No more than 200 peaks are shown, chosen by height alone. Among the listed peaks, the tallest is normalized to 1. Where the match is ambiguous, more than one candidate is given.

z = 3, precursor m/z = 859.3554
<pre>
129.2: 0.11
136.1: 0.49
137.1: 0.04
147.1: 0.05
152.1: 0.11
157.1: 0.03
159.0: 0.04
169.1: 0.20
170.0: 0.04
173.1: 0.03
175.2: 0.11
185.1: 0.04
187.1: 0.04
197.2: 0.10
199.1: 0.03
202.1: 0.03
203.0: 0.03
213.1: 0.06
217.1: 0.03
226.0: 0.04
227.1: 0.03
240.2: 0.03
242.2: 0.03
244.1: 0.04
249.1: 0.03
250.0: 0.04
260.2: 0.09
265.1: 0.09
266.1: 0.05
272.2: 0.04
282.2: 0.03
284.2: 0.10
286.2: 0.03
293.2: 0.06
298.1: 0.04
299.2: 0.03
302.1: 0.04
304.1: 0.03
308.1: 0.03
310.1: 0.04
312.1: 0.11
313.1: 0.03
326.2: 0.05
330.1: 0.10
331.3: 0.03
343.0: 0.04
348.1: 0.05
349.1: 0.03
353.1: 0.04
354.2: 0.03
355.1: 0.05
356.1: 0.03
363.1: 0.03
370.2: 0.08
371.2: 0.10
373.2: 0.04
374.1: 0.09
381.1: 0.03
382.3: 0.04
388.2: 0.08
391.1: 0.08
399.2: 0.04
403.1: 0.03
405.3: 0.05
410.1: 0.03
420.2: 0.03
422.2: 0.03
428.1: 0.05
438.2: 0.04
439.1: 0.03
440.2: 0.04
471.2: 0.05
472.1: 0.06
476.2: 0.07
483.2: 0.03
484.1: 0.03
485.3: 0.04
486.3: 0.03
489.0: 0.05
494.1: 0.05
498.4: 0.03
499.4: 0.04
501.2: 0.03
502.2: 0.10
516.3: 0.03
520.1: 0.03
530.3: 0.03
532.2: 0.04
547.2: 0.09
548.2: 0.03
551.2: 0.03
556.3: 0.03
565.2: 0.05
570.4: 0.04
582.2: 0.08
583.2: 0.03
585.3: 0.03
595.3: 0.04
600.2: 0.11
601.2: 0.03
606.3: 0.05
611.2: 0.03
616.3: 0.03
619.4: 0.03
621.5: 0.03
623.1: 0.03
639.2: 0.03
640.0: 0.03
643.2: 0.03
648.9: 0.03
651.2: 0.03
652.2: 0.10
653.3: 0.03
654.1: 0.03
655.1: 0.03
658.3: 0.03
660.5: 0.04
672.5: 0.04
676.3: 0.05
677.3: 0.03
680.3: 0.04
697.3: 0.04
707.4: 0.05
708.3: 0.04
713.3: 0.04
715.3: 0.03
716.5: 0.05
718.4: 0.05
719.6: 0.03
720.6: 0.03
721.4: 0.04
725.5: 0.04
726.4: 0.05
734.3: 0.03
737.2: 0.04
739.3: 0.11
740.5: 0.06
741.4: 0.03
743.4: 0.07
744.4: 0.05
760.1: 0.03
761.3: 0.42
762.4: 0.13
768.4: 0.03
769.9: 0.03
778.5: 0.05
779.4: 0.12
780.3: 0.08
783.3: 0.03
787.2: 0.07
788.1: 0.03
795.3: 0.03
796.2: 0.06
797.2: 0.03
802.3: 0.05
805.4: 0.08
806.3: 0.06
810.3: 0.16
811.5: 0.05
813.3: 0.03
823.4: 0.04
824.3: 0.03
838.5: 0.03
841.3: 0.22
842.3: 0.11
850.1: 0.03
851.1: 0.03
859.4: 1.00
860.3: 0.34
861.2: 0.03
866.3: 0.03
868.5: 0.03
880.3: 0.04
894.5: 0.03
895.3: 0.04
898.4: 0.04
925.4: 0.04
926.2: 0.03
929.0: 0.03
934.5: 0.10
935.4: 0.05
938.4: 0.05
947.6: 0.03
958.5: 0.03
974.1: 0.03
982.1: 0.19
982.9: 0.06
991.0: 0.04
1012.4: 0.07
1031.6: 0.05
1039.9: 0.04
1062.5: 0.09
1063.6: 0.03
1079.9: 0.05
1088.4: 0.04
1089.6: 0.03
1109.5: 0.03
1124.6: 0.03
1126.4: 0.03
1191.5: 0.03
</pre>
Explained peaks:
- y1, 175.2
- y2, 304.1
- y3, 405.3
- y4, 476.2
- y5, 547.2
- y6, 676.3
- y7, 805.4
- y8, 934.5
- y9, 1062.5
- y11++, 660.5
- y13++, 761.3
- b2, 187.1
- b3, 302.1
- b4, 399.2
- b5, 498.4
- b6, 585.3
- y3-NH3, 388.2
- b2-H2O, 169.1
- b3-H2O, 284.2
- y5 13C, 548.2
- y8 13C, 935.4
- y9 13C, 1063.6
Proposed peptide: VSDPVSSSES(ph)SDQEKEEEAATER - 0.40; else VSDPVSSS(ph)ESSDQEKEEEAATER - 0.25; else VSDPVSS(ph)SESSDQEKEEEAATER - 0.15; else VSDPVSSSESS(ph)DQEKEEEAATER - 0.10
Taxon: Mus musculus

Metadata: The material is from Mus musculus. MS instrument: Orbitrap Fusion Lumos. Fragments were measured at unit resolution, so match them within 0.5 m/z.